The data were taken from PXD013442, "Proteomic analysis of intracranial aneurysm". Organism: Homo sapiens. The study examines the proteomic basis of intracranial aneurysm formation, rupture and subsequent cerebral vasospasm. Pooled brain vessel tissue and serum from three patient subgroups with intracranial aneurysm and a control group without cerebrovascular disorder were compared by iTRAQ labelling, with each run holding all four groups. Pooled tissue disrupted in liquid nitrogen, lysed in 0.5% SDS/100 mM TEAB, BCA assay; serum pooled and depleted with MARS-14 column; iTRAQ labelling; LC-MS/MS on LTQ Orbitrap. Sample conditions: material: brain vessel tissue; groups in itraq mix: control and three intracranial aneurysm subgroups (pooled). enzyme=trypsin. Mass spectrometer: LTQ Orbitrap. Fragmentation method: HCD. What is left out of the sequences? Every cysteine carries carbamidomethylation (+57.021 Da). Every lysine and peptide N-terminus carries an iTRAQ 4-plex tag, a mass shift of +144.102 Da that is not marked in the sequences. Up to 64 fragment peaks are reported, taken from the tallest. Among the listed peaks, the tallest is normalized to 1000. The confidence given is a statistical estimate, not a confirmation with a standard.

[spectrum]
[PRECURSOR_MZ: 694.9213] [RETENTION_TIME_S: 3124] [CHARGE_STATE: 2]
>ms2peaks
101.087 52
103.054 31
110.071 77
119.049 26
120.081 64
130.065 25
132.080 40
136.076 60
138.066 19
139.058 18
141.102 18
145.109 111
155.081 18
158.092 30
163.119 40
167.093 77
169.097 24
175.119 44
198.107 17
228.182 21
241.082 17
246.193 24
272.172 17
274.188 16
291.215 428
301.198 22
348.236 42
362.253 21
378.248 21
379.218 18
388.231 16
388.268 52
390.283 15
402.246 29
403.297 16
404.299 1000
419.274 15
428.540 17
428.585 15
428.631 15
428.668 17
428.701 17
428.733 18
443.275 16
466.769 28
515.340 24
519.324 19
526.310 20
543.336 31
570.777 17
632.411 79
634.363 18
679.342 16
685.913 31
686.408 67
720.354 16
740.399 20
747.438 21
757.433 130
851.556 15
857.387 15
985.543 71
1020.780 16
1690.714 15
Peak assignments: 145.109 -> tag ion | 274.188 -> y1-NH3 | 291.215 -> y1 | 379.218 -> b5++ | 404.299 -> y2 | 515.340 -> a3 | 519.324 -> y3 | 526.310 -> b3-NH3 | 543.336 -> b3 | 632.411 -> y4 | 685.913 -> parent-H2O++ | 686.408 -> parent-NH3++ | 740.399 -> b5-NH3 | 747.438 -> y5 | 757.433 -> b5 | 985.543 -> b7
Ranked matches:
  RLEVDIDIK | very strong
Precursor error: +0.1 ppm
Bond coverage: 6 of 8
Protein match: Fibrinogen alpha chain (FGA, P02671)
Residues: 168-176
Species: Homo sapiens